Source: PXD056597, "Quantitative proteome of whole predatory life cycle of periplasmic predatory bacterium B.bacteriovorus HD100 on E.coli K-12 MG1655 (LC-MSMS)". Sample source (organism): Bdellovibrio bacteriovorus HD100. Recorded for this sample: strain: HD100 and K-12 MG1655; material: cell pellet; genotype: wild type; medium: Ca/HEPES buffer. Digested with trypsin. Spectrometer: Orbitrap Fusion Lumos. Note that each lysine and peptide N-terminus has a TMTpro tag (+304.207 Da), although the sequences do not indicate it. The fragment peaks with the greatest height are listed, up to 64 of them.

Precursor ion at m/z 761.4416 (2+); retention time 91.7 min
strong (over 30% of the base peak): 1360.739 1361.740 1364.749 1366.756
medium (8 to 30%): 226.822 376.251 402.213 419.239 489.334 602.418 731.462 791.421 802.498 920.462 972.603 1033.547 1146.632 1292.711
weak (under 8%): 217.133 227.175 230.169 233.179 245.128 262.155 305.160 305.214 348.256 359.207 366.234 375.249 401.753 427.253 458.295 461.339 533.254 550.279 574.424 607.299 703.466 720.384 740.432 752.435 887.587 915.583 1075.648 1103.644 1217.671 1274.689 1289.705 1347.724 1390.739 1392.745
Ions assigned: [(419.239, "y3+"), (550.279, "y4+"), (607.299, "y5+"), (720.384, "y6+"), (791.421, "y7+"), (920.462, "y8+"), (1033.547, "y9+"), (1146.632, "y10+"), (376.251, "b1+"), (489.334, "b2+"), (602.418, "b3+"), (731.462, "b4+"), (802.498, "b5+"), (915.583, "b6+"), (972.603, "b7+"), (1103.644, "b8+"), (305.160, "y2-NH3+"), (402.213, "y3-NH3+"), (533.254, "y4-NH3+"), (348.256, "a1+"), (461.339, "a2+"), (574.424, "a3+"), (703.466, "a4+"), (887.587, "a6+"), (1075.648, "a8+"), (752.435, "precursor-H2O++"), (427.253, "int LLEA"), (305.214, "tag ion")]
Putative peptide: ALLEALGMPFR
Chance of being right: 99%
Modifications: only the fixed ones
Elemental formula: C64[13C]7H117N15[15N]2O17S
Theoretical neutral mass: 1520.8710 Da
Cleavages seen: 8 of 10
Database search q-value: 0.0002
Source protein: Large ribosomal subunit protein uL5 (rplE, Q6MJ25)
Taxon: Bdellovibrio bacteriovorus
Measured neutral mass: 1520.869 Da